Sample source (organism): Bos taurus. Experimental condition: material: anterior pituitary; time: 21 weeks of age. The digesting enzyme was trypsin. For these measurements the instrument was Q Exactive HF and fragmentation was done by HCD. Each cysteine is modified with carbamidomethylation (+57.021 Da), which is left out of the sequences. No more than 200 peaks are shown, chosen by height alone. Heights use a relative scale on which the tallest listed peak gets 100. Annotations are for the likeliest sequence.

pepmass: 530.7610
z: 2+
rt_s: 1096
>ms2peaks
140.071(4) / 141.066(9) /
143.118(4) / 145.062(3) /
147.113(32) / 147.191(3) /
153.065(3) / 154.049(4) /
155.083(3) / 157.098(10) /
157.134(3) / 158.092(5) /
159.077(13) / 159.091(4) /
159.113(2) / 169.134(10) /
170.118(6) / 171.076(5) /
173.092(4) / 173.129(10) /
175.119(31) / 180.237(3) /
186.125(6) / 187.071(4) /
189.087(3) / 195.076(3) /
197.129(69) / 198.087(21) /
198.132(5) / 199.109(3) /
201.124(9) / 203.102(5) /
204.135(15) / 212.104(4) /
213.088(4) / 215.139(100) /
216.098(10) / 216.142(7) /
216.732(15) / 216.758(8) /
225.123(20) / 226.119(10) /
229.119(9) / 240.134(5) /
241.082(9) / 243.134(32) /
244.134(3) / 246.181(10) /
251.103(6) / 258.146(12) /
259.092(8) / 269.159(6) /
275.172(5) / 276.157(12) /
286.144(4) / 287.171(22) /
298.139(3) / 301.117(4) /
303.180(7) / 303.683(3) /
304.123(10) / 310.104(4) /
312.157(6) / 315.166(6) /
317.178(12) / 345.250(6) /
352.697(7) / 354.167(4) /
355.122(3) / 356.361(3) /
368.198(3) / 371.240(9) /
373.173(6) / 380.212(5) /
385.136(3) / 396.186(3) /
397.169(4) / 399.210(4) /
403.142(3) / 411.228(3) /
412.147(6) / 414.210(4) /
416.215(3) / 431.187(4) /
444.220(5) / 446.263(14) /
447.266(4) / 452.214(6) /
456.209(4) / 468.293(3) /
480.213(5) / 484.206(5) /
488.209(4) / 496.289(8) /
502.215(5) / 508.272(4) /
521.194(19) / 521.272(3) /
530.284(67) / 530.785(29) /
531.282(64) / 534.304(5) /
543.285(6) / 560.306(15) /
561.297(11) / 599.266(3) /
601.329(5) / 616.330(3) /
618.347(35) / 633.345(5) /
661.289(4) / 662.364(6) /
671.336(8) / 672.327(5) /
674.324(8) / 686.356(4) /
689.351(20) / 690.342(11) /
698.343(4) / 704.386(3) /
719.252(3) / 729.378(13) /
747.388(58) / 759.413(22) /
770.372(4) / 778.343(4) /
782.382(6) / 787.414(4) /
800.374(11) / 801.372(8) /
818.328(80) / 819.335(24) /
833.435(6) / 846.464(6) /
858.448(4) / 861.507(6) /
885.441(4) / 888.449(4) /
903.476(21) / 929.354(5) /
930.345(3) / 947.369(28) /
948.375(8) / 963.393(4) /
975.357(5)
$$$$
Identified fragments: 147.11 (y1); 276.16 (y2); 446.26 (y4); 560.31 (y5); 689.35 (y6); 243.13 (b2); 258.15 (y2-H2O); 543.29 (y5-NH3); 671.34 (y6-H2O); 672.33 (y6-NH3); 800.37 (y7-H2O); 225.12 (b2-H2O); 354.17 (b3-H2O); 215.14 (a2); 301.12 (ENG internal); 216.14 (a2 isotope); 447.27 (y4 isotope); 801.37 (y7-H2O isotope)
Peptide: ELEENGLEK - near certain, 99%
Molecular formula: C44H73N11O19 | Backbone bonds with an ion: 6 of 8 | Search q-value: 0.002 | From protein: 17S U2 SnRNP complex component HTATSF1 (HTATSF1, A0A3Q1ML81) | Residues: 581-589 | Taxon: Bos taurus
Probable co-eluting peptide: ASGVEGTDVVK (2+), giving 159.08 (b2); 216.10 (b3); 246.18 (y2); 315.17 (b4); 345.25 (y3); 618.35 (y6); 747.39 (y7); 846.46 (y8); 903.48 (y9)